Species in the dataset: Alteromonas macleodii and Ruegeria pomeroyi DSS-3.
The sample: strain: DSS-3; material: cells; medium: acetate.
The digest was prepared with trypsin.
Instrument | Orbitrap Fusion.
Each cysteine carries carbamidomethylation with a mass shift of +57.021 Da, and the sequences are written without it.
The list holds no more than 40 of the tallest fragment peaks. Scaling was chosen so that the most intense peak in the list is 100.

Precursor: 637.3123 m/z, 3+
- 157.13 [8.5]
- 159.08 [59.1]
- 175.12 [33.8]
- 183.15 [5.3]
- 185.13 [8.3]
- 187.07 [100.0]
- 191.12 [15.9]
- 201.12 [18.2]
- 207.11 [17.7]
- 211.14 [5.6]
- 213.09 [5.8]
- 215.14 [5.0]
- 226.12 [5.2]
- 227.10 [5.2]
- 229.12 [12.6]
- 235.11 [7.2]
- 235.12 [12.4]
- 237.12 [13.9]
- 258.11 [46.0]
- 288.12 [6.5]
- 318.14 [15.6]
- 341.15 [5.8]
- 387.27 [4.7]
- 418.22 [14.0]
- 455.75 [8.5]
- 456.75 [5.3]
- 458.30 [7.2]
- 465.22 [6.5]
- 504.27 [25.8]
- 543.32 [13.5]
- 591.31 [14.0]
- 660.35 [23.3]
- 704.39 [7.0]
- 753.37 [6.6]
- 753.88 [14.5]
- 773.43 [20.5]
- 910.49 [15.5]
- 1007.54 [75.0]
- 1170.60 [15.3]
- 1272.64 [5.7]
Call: DAAFSFTYPHLLEGWR - 99%
Mods: none
Precursor mass error: -0.4 ppm
Intensity explained: 69%
Fragment matches: 159.08 (a2+) | 175.12 (y1+) | 187.07 (b2+) | 207.11 (internal FS-CO) | 235.11 (internal FS) | 235.12 (internal PH) | 258.11 (b3+) | 418.22 (y3+) | 455.75 (y7++) | 504.27 (y8++) | 660.35 (y5+) | 753.37 (y12++) | 773.43 (y6+) | 910.49 (y7+) | 1007.54 (y8+) | 1170.60 (y9+)